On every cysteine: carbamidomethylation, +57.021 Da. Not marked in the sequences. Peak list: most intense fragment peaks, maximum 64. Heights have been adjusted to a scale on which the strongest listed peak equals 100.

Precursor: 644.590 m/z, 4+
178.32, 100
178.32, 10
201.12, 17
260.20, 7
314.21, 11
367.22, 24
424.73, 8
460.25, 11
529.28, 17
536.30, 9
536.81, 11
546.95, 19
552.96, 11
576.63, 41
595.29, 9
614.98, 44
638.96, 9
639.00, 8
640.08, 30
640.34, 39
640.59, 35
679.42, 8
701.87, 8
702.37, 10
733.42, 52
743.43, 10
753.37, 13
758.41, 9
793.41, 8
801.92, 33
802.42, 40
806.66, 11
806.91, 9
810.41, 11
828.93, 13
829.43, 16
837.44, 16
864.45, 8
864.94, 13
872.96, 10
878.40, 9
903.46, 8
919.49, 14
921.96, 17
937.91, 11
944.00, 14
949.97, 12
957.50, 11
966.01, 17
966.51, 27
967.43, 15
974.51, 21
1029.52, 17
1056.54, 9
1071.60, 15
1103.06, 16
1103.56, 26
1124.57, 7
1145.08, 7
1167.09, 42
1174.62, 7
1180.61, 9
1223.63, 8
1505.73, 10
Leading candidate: AQLHVISAHPSPM[Oxidation]LSAADPTFQLK
Probability: 99%
Mods: oxidation on M13
Molecular formula: C115H183N31O34S
Theoretical neutral mass: 2574.3264 Da
Explained intensity: 70%
Backbone bonds with an ion: 13 of 23
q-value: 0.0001
Measured neutral mass: 2574.331 Da
Peak labels:
y6+: 733.42
b18+++: 614.98
c22++: 1167.09
b17+++: 576.63
c15++ isotope: 802.42
prec-NH3++++: 640.34
prec-NH3++++ isotope: 640.59
c15++: 801.92
prec-H2O++++: 640.08
c21++ isotope: 1103.56
y6++: 367.22
z9+: 974.51
b15+++: 529.28
b18++: 921.96
internal-IS: 201.12
c20++: 1029.52
c21++: 1103.06
c16++: 837.44
b16++ isotope: 829.43
c10+: 1071.60
y8+: 919.49
b16++: 828.93
z14++: 753.37
b17++ isotope: 864.94
y8++: 460.25
b23+++: 810.41
b16+++: 552.96
c10++ isotope: 536.81
c13++ isotope: 702.37
z14+: 1505.73
c17++: 872.96
z22++: 1180.61
c14++: 758.41
c10++: 536.30
z8+: 903.46
c23++: 1223.63
c6+: 679.42
b17++: 864.45
b15++: 793.41
y7++: 424.73
c13++: 701.87
y2+: 260.20
z11+: 1174.62

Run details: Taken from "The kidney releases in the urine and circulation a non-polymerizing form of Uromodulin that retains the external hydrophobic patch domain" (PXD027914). Recorded for this sample: organism: Homo sapiens; method: Orbitrap Fusion Lumos, trypsin digest, EThcD. Protein cleavage by trypsin. Fragmentation by EThcD.